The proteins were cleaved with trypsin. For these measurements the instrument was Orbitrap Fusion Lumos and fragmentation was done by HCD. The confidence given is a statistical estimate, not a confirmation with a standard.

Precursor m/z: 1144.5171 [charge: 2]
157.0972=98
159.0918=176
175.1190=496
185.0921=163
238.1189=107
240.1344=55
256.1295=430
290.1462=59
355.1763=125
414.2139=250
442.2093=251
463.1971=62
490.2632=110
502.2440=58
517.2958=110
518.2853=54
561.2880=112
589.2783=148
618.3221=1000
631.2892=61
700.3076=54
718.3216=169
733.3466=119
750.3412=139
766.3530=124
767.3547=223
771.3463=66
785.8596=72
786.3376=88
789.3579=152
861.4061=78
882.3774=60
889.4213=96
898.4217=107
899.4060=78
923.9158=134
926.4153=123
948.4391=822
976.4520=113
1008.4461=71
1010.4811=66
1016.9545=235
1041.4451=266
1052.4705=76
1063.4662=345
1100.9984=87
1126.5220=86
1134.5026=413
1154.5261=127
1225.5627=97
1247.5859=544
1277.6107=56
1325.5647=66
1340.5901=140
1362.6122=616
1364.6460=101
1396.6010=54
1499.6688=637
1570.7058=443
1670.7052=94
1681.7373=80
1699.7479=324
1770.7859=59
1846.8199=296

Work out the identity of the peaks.
157.0972: a2
159.0918: Imm-W
175.1190: y1
185.0921: b2
238.1189: b3-H2O
256.1295: b3
290.1462: y2
355.1763: int PAW
414.2139: a4
442.2093: b4
463.1971: int WFE
490.2632: y4
502.2440: int PAWF
589.2783: b5
618.3221: y6
631.2892: int PAWFE
700.3076: b6-H2O
718.3216: b6
733.3466: y7
750.3412: y14^2
771.3463: b7-H2O
785.8596: y15^2
789.3579: b7
861.4061: y8
898.4217: a8
923.9158: y17^2
926.4153: b8
948.4391: y9
1008.4461: y18-NH3^2
1016.9545: y18^2
1041.4451: b9
1052.4705: y19^2
1063.4662: y10
1100.9984: y20^2
1134.5026: y11
1154.5261: b10
1225.5627: b11
1247.5859: y12
1340.5901: b12
1362.6122: y13
1499.6688: y14
1570.7058: y15
1670.7052: b15
1681.7373: y16-H2O
1699.7479: y16
1846.8199: y17

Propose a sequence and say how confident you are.
SPAWFEAHDLADSQDGASIDR
Estimated confidence: high, 99%